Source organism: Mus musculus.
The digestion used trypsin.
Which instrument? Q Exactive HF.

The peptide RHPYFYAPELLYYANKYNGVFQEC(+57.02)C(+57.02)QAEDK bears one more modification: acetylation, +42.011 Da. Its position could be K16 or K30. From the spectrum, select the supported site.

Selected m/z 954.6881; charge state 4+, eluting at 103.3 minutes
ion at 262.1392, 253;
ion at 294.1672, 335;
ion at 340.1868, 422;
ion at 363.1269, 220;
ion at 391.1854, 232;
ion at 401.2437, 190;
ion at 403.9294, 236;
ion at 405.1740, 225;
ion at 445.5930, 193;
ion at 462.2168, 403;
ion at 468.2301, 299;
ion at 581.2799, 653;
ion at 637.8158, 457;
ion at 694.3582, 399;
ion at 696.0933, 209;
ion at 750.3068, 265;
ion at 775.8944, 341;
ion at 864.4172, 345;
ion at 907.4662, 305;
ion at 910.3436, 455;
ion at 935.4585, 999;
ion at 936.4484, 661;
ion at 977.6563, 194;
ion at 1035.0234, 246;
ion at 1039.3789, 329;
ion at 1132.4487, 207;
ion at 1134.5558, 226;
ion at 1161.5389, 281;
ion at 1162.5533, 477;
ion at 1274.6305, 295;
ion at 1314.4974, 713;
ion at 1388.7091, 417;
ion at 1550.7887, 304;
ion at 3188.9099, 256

The ions y4 at 462.2168, y7 at 910.3436 and y10 at 1314.4974 fit K16 and not K30. Modification site K16, peptide RHPYFYAPELLYYANK(+42.01)YNGVFQEC(+57.02)C(+57.02)QAEDK.

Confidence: very strong
Identified fragments: 935.46 b7 | 1314.50 y10 | 581.28 b9 2+ | 637.82 b10 2+ | 910.34 y7 | 340.19 internal PEL | 462.22 y4 | 694.36 b11 2+ | 864.42 b6 | 775.89 b12 2+ | 294.17 b2 | 1039.38 y8 | 1550.79 b12 | 468.23 b7 2+ | 1274.63 b10 | 1161.54 b9 | 750.31 y6 | 262.14 y2 | 1035.02 b16 2+ | 391.19 y3 | 405.17 internal FQE